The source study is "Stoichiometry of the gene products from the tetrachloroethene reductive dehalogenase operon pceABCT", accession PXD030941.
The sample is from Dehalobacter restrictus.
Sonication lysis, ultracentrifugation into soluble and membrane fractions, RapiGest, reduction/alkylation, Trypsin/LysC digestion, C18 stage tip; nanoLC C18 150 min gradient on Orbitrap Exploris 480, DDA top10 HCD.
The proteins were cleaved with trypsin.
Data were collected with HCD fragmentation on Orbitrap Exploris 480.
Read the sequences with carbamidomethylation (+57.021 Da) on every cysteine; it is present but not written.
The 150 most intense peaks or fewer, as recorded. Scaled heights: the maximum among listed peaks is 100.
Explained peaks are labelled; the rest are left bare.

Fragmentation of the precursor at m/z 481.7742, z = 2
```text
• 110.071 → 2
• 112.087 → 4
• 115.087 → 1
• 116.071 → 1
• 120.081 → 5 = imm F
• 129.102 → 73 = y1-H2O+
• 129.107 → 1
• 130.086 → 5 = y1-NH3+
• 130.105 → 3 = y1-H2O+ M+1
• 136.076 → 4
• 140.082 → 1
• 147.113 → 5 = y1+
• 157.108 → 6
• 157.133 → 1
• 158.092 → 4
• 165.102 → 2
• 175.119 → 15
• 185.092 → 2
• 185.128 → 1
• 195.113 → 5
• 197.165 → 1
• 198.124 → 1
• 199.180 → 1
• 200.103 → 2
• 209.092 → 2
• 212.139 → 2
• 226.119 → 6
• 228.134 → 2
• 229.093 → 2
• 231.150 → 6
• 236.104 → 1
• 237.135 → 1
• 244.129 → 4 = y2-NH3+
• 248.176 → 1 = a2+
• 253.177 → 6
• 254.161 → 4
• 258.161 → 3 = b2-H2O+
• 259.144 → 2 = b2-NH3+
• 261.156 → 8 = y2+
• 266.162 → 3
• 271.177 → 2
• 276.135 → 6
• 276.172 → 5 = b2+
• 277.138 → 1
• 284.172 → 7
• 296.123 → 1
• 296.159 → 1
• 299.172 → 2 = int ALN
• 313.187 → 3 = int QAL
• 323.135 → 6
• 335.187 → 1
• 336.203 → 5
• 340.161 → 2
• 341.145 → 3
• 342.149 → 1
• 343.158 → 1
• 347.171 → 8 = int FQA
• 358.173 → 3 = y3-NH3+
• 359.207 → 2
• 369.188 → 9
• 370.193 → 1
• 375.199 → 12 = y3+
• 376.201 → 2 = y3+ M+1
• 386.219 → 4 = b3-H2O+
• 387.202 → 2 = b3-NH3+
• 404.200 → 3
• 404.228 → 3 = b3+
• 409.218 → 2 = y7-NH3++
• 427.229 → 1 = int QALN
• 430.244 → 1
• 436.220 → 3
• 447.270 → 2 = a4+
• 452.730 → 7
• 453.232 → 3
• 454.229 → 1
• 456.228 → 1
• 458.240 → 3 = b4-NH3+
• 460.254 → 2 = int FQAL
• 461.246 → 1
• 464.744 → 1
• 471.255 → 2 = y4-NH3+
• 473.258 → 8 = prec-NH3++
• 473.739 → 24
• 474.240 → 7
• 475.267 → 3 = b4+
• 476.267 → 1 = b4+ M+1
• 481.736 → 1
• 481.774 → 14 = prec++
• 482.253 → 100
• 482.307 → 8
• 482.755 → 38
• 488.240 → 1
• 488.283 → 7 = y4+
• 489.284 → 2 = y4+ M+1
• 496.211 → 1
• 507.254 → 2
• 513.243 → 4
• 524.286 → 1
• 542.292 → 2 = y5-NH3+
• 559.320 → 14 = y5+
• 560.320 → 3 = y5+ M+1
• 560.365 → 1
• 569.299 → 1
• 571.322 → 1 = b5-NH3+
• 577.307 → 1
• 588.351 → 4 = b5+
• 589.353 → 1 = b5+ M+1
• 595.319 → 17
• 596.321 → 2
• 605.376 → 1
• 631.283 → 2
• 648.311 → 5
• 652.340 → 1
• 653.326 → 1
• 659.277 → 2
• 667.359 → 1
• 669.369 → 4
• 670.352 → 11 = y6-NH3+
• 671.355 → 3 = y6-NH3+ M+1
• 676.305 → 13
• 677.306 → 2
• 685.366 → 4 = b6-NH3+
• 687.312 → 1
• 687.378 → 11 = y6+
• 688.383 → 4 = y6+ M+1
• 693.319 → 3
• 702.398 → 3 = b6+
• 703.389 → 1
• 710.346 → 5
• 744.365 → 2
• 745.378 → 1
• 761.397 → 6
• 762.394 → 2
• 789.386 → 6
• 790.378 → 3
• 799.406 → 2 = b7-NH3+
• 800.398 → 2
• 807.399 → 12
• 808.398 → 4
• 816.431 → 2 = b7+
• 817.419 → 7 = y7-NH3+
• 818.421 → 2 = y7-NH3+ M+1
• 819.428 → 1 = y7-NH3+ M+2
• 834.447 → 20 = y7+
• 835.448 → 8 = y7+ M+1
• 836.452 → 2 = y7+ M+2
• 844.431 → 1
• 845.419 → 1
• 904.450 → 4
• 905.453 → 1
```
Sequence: KFQALNNK (confidence 99%)
Theoretical neutral mass: 961.5345 Da | Precursor error: -0.7 ppm | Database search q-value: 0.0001 | Protein match: Small ribosomal subunit protein bS20 (rpsT, A0A857DHF0) | Organism: Dehalobacter restrictus | Order not shown by the fragments: none
Further peaks fit a co-eluting peptide: RPDGSYIR [z=2] - 175.119 is y1+ | 254.161 is b2+ | 369.188 is b3+ | 513.243 is b5+ | 595.319 is y5+ | 676.305 is b6+ | 710.346 is y6+ | 789.386 is b7+ | 807.399 is y7+